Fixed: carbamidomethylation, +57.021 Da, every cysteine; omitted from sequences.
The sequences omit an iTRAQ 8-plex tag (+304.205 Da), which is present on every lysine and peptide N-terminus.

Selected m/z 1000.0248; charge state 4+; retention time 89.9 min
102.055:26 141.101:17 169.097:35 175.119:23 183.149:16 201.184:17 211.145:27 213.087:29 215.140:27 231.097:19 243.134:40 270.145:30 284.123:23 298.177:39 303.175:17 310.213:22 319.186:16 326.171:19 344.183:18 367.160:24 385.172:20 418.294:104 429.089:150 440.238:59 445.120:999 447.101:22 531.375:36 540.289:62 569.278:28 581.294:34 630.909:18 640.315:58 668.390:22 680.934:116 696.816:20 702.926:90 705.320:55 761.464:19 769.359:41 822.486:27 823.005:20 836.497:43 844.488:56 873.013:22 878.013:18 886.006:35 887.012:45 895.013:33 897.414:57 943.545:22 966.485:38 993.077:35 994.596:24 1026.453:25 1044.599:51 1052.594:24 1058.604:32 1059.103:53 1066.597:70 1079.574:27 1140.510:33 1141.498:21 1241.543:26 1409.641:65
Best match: no confident match
Neutral mass: 3996.070 Da

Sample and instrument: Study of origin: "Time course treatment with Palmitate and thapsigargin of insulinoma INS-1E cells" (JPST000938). The material is from Rattus rattus. Experimental condition: material: INS-1E insulinoma cells; strain: INS-1E. Digestion of the proteins employed trypsin. Fragmentation was carried out by HCD, with LTQ Orbitrap Velos as the instrument.